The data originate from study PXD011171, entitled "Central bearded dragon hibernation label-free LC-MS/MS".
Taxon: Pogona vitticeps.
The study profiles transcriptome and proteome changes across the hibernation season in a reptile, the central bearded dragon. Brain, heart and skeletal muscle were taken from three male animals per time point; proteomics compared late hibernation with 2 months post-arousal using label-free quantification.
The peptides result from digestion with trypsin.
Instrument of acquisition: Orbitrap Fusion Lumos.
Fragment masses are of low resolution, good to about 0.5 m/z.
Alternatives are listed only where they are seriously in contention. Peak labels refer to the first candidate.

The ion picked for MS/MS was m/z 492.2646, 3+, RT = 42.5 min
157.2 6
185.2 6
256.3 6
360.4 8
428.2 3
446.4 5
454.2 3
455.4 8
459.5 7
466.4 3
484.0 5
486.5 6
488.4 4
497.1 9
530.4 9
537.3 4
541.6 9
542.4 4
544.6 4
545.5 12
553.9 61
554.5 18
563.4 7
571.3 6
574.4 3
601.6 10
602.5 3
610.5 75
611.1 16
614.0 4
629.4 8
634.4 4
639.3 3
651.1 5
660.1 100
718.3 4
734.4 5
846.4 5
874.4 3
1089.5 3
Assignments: y5 at 563.4 | y6^2 +R at 360.4 | y8^2 +GD at 446.4 | y9^2 +T at 497.1 | y10^2 +N at 553.9 | y11^2 +I at 610.5 | y12^2 +V at 660.1 | b3 +GVV at 256.3 | y8-NH3 at 874.4 | y10-NH3 at 1089.5 | y11-H2O^2 at 601.6 | b5-NH3 at 466.4 | prec-H2O^3 at 486.5
Proposed peptide: GVVINTGDRTVMGR
Match confidence: confident
Molecular formula: C60H107N21O20S | Theoretical neutral mass: 1473.7722 Da | Precursor mass error: -0.2 ppm | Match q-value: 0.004 | Source protein: Sodium/potassium-transporting ATPase subunit alpha (ATP1A1, A0ABM5FQV5) | Protein's organism: Pogona vitticeps